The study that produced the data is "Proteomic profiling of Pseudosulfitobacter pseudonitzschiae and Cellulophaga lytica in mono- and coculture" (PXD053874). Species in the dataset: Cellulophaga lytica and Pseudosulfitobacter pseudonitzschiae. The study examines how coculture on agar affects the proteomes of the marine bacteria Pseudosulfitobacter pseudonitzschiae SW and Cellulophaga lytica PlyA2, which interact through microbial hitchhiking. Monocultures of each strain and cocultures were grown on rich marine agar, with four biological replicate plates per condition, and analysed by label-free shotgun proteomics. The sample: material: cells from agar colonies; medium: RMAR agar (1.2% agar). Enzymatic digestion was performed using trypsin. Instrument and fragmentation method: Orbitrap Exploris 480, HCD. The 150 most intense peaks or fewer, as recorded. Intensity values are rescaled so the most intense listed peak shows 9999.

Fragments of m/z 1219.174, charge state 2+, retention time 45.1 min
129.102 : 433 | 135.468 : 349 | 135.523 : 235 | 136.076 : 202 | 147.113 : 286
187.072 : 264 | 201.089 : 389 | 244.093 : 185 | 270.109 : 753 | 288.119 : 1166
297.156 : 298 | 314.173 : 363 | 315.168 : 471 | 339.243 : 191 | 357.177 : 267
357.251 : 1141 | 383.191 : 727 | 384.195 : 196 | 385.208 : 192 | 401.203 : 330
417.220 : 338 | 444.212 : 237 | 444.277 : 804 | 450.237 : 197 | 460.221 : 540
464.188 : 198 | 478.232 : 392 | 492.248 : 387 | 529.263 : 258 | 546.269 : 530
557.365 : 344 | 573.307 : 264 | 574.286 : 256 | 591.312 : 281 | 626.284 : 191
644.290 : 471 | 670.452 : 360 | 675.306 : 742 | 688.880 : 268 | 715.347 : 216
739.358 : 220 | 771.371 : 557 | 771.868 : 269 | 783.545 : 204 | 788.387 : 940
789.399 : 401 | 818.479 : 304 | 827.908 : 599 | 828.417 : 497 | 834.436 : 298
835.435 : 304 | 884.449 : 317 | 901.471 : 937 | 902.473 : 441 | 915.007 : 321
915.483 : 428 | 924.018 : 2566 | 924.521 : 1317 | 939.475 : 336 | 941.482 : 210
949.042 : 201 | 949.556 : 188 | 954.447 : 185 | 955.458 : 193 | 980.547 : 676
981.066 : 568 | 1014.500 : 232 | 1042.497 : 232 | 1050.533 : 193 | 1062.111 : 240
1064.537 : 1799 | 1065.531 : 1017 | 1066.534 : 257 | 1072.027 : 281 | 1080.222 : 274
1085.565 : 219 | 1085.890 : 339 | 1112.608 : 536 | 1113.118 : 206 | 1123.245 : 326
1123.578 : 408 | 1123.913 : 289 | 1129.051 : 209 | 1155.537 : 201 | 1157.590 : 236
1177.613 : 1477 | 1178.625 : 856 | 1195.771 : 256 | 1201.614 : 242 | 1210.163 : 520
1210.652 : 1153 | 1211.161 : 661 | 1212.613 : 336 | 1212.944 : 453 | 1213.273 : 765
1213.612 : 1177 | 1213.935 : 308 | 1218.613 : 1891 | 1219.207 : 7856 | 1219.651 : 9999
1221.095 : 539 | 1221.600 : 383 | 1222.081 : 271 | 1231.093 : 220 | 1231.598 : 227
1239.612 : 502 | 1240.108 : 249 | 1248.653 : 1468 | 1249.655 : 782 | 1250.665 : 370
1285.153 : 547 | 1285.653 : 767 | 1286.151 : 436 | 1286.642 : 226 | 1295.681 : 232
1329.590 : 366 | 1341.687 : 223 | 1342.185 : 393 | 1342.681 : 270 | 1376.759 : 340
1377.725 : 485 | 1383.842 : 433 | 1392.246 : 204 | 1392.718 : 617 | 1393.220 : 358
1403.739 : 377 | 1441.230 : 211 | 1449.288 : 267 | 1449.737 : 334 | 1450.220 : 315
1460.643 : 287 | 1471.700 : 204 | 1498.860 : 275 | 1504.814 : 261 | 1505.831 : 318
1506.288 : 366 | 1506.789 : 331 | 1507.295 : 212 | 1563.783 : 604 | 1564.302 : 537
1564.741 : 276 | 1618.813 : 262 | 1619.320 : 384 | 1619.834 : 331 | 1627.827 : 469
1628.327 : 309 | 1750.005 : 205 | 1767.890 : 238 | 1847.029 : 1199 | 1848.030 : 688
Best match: VNTYLPNHDTSGLEILILSPLK
Confidence: firm, 99%
Not ruled out: n/a
Modified residues: none
Elemental formula: C111H181N27O34
Theoretical neutral mass: 2436.3264 Da
Matched intensity: 25%
Cleavages seen: 17 of 21
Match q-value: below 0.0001
Taxon: Cellulophaga lytica
Matched peaks: [(147.113, "y1"), (357.251, "y3"), (444.277, "y4"), (557.365, "y5"), (670.452, "y6"), (783.545, "y7"), (1195.771, "y11"), (1383.842, "y13"), (1498.860, "y14"), (818.479, "y15^2"), (1750.005, "y16"), (1847.029, "y17"), (924.018, "y17^2"), (980.547, "y18^2"), (1062.111, "y19^2"), (1112.608, "y20^2"), (315.168, "b3"), (478.232, "b4"), (591.312, "b5"), (939.475, "b8"), (1155.537, "b10"), (771.371, "b14^2"), (827.908, "b15^2"), (1767.890, "b16"), (884.449, "b16^2"), (129.102, "y1-18"), (915.007, "y17-18^2"), (297.156, "b3-18"), (460.221, "b4-18"), (573.307, "b5-18"), (574.286, "b5-17"), (450.237, "a4"), (1210.163, "parent-18^2"), (1210.652, "parent-17^2"), (464.188, "int. PNHD"), (492.248, "int. NTYL"), (136.076, "imm(Y)"), (771.868, "b14^2 M+1"), (924.521, "y17^2 M+1"), (1113.118, "y20^2 M+1"), (1211.161, "parent-17^2 M+1"), (1848.030, "y17 M+1")]
Another precursor seems to contribute: DATIQDLNTIKADITEEDYQKALYIIEENQR, 3+, precursor 1218.62. Ions: b2 187.072, b3 288.119, b4 401.203, y3 417.220, b5 529.263, b6 644.290, y5 675.306, y6 788.387, y7 901.471, y8 1064.537, y10 1248.653, y11 1376.759, y12 1504.814